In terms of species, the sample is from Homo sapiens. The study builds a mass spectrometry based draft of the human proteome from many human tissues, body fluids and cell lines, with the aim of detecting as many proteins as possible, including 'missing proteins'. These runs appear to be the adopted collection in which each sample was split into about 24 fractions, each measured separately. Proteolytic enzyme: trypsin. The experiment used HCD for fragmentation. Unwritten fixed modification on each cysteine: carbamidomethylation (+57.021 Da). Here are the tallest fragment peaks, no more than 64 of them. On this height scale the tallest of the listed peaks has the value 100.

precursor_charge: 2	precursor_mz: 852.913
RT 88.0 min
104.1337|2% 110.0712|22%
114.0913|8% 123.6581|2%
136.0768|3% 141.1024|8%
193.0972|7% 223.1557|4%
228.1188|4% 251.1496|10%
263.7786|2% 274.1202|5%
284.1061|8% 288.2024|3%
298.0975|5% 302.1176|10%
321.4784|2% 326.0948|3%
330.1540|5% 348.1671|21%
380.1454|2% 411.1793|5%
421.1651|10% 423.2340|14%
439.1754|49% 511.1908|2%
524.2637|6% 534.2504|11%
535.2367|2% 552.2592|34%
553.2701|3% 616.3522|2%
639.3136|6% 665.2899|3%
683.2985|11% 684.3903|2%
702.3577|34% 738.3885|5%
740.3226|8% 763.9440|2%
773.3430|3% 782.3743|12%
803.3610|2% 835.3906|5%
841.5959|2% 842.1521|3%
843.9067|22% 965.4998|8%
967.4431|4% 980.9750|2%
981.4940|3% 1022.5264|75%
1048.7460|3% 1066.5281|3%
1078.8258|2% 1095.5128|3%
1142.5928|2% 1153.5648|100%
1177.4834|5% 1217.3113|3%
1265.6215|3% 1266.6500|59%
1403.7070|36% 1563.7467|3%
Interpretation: (ac)-VCHLMGINVTDFTR
P(correct): 0.99
PTMs: acetylation on the N-terminus
Elemental formula: C73H117N21O22S2
Matched intensity: 83%
Fragment ions: y3 at 423.23; y5 at 639.31; y8 at 965.50; y9 at 1022.53; y10 at 1153.56; y11 at 1266.65; y12 at 1403.71; y12^2+ at 702.36; y13 at 1563.75; y13^2+ at 782.37; b2 at 302.12; b3 at 439.18; b4 at 552.26; b5 at 683.30; b6 at 740.32; b8 at 967.44; b9 at 1066.53; b2-H2O at 284.11; b3-H2O at 421.17; b4-H2O at 534.25; b5-H2O at 665.29; b7-H2O at 835.39; a1 at 114.09; a2 at 274.12; a3 at 411.18; a4 at 524.26; prec-H2O^2+ at 843.91; HL-CO internal at 223.16; HL internal at 251.15; CH internal at 298.10; immonium H at 110.07